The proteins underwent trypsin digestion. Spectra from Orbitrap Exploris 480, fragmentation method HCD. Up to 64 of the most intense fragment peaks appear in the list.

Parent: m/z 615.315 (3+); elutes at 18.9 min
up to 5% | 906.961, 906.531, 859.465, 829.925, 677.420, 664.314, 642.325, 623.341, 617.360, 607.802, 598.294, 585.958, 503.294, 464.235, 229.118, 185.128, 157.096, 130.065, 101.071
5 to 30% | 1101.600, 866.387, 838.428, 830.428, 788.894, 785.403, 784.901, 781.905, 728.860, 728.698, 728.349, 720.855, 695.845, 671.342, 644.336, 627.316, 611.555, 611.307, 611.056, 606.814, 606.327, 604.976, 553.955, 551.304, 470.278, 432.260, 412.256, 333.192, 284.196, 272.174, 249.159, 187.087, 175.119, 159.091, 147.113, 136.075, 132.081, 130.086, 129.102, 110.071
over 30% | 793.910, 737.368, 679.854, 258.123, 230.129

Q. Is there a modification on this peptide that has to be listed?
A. No, none.

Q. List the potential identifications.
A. AWLDAGEGGKARENLEK 99%

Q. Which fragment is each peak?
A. 129.102 is y1-H2O, 130.086 is y1-NH3, 147.113 is y1, 159.091 is immonium W, 229.118 is int LD, 230.129 is a2, 258.123 is b2, 551.304 is y10++, 598.294 is b12-NH3++, 606.814 is b12++, 644.336 is y12++, 679.854 is y13++, 728.349 is b14++, 728.860 is y14-NH3++, 737.368 is y14++, 784.901 is b15++, 785.403 is y15-NH3++, 793.910 is y15++, 859.465 is y7, 1101.600 is y10

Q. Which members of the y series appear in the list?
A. y1, y7, y10, y12, y13, y14 and y15.

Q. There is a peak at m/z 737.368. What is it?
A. m/z 737.368 is due to y14++, that is, the last 14 residues (DAGEGGKARENLEK), charge 2+.

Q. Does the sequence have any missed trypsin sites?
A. Yes, 2; the enzyme did not cut after K10 and R12.